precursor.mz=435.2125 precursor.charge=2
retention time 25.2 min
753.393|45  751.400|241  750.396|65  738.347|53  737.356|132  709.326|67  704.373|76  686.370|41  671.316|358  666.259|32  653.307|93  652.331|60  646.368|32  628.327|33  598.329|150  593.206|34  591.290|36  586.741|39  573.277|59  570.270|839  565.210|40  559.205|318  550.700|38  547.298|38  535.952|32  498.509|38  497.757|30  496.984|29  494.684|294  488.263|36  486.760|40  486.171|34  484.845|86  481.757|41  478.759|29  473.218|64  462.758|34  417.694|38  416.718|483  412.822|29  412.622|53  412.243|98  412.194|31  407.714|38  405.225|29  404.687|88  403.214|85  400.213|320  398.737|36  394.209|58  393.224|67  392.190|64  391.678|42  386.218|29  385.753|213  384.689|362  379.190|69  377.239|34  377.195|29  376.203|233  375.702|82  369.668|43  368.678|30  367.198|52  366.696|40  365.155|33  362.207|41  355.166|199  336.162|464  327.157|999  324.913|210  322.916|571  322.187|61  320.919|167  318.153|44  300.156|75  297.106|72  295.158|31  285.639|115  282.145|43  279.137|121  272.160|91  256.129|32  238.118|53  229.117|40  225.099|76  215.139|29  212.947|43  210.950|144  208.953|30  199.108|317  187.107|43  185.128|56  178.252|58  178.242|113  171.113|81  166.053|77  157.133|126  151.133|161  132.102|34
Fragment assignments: y1+ = 166.053 | y2+ = 279.137 | y4+ = 473.218 | y5+ = 570.270 | y5++ = 285.639 | y6+ = 671.316 | y6++ = 336.162 | y7++ = 384.689 | b2+ = 199.108 | b3+ = 300.156 | b6+ = 591.290 | b7+ = 704.373 | y2-CH4SO+ = 215.139 | y6-H2O+ = 653.307 | y6-H2O++ = 327.157 | b3-H2O+ = 282.145 | b6-H2O+ = 573.277 | a2+ = 171.113 | a3+ = 272.160 | precursor-CH4SO++ = 403.214 | internal-TPG-H2O = 238.118 | internal-TPG = 256.129 | internal-PGHI = 405.225
Putative IDs:
  TPTPGHIM[Oxidation], confident, 99%
Error: -1.0 ppm
Matched intensity: 40%
Backbone bonds with an ion: 6 of 7
Protein: Splicing factor 3B subunit 1 (SF3B1, O75533)
Residues: 369-376
Organism: Homo sapiens
Residues whose order the peaks leave open: G5-H6

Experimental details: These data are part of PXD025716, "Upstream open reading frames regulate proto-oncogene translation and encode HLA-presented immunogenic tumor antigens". Source species: Homo sapiens. Experimental condition: material: CD34-enriched hematopoietic progenitor cells from mobilized blood; clinical group: benign (no hematological malignancy); extract: HLA class I peptides (W6/32 immunoaffinity); method: nano-LC-MS/MS, Orbitrap Fusion Lumos, CID, positive. These peptides were analyzed without prior protease digestion. The spectra were recorded with CID fragmentation.